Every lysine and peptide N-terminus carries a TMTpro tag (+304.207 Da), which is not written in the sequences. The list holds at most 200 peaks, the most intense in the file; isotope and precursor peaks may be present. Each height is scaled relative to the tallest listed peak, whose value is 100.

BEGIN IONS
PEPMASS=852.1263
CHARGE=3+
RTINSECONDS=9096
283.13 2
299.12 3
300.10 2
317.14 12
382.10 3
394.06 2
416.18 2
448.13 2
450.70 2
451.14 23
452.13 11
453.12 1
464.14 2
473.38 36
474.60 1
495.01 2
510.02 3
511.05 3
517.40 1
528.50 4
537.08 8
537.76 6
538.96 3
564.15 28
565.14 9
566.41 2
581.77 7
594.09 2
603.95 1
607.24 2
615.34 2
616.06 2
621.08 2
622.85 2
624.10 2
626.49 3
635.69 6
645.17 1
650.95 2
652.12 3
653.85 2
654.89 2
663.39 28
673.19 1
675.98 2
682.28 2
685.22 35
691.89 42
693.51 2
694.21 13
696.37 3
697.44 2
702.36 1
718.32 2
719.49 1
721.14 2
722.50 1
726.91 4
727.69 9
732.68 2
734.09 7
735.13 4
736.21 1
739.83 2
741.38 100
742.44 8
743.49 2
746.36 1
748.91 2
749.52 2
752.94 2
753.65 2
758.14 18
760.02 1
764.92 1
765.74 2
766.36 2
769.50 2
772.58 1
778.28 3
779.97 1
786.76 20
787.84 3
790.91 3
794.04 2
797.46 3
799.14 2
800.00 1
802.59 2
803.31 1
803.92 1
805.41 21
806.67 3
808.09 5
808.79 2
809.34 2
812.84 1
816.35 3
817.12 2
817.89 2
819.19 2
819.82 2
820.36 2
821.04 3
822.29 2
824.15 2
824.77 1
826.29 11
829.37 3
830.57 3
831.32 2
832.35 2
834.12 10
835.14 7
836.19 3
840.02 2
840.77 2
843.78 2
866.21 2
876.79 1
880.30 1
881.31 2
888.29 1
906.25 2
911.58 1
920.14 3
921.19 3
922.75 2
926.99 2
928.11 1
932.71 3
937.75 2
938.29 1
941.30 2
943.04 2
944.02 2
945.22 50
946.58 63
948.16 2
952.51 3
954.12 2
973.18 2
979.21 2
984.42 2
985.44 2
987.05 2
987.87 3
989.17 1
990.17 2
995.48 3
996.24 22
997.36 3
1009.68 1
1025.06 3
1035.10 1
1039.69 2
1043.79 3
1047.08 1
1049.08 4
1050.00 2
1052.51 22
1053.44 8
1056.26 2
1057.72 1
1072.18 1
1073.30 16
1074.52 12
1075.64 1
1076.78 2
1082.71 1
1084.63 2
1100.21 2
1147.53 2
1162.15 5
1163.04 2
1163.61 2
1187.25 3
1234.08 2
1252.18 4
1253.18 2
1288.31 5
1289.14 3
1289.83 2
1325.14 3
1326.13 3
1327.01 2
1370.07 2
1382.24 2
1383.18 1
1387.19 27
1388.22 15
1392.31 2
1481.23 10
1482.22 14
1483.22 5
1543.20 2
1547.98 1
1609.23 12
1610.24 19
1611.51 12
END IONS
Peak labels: y1 (451.14); y2 (564.15); y6 (945.22); y6^2+ (473.38); y9^2+ (615.34); b6 (920.14); b10^2+ (691.89); b11^2+ (741.38); b12^2+ (805.41); b15^2+ (946.58); b16^2+ (996.24); b17^2+ (1052.51); y3 or b9^2+ (663.39); y2 M+1 (565.14)
Rank 1: SDNIGEEIM[Dioxidation]GVQPNAVLK
Est. probability: 85%
Alternatives: something unlisted - 15%
Mods: dioxidation on M9
Molecular formula: C97[13C]14H186N24[15N]4O37S
Error: -1.4 ppm
Explained intensity: 40%
Cleavages seen: 8 of 17
Stretches of unproven order: S1-E6, E7-M9, P13-A15

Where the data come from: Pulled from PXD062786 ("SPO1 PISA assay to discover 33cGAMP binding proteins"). Derived from Bacillus phage SPO1. The sample: material: phage-infected cell lysate; extract: soluble protein after heat treatment (PISA); multiplexed conditions: buffer control, 3′3′-cGAMP 200 µM, 3′3′-cGG 200 µM; heat gradient 48–58 °C. The peptides come from proteins digested with trypsin. Acquisition details: instrument Orbitrap Eclipse, fragmentation CID. Fragments were measured at unit resolution, so match them within 0.5 m/z.